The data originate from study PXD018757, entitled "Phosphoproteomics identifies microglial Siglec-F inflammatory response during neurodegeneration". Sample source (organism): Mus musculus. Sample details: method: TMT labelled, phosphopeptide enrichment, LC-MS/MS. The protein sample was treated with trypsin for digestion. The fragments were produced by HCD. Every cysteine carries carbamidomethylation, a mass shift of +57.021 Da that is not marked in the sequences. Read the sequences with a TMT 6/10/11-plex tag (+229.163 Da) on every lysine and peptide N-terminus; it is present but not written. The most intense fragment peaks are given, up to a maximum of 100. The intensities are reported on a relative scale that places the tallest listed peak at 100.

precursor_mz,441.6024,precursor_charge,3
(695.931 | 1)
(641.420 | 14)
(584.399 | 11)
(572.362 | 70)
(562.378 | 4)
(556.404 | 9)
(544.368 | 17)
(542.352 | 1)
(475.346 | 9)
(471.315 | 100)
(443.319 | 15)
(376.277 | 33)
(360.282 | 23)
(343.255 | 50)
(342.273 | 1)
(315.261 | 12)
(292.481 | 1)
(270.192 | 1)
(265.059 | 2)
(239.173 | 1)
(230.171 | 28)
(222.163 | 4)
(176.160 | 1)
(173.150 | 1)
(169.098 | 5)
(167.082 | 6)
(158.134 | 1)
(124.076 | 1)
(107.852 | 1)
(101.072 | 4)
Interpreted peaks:
376.277 → y1
475.346 → y2
343.255 → b1
471.315 → b2
584.399 → b3
544.368 → y3-H3PO4
641.420 → y4-H3PO4
315.261 → a1
443.319 → a2
556.404 → a3
265.059 → internal-PS[Phospho]
101.072 → imm Q
230.171 → cleaved tag
Peptide call: LQIPS[Phospho]VK (confidence 0.99)
Modified residues: phosphorylation on S5
Chemical formula: C52[13C]8H106N11[15N]2O17P
Theoretical neutral mass: 1321.7776 Da
Error: +5.8 ppm
Intensity explained: 71%
Bonds covered: 5 of 6
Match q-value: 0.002
Neutral mass: 1321.785 Da